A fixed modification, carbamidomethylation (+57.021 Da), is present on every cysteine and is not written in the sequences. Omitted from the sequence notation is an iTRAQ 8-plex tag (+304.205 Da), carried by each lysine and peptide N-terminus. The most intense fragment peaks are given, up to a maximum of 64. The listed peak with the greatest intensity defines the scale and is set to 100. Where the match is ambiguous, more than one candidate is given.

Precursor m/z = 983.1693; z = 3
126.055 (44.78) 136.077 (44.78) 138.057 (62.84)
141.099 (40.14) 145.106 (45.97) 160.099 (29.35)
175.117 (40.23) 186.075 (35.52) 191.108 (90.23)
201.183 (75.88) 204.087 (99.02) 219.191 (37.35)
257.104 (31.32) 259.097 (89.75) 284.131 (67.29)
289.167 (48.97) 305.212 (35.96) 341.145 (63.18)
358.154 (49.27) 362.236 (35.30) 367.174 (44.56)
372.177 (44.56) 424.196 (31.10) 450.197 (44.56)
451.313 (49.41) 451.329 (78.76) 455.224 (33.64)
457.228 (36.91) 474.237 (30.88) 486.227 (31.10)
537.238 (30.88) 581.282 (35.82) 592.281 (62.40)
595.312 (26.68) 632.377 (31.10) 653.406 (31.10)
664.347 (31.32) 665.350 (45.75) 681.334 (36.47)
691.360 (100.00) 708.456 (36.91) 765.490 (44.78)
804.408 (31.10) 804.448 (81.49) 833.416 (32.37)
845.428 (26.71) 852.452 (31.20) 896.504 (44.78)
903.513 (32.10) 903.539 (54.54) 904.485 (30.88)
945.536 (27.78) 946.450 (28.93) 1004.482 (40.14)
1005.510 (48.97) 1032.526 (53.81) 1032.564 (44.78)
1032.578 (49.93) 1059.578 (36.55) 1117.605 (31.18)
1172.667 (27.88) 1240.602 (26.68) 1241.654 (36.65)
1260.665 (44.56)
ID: GDDVIVELDASLEDLYMGGSLK
ID confidence: almost certain
Modified residues: only the fixed ones; Formula: C115[13C]14H211N29[15N]2O44S; Calculated mass: 2946.5357 Da; Error: -16.8 ppm; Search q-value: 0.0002; Protein: DnaJ protein ERDJ3B (Ahy_A06g027099, A0A445CMM2); Taxon: Arachis hypogaea; Measured neutral mass: 2946.486 Da; Order not shown by the fragments: L8-D9, A10-D14, G19-L21
Fragment assignments:
mz,ion
136.077,immonium Y
305.212,intact tag
362.236,b1
451.313,y1
457.228,int VELD
592.281,b3
691.360,b4
708.456,y4
765.490,y5
804.448,b5
896.504,y6
903.513,b6
1032.564,b7
1059.578,y7
1172.667,y8
1260.665,b9

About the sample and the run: Sample from Arachis hypogaea. Sample conditions: run type: fraction series; material: shell; extract: high-pH reversed-phase peptide fraction; itraq channels: mixed treatment conditions. The protein sample was treated with trypsin for digestion. The instrument in this experiment was TripleTOF 5600.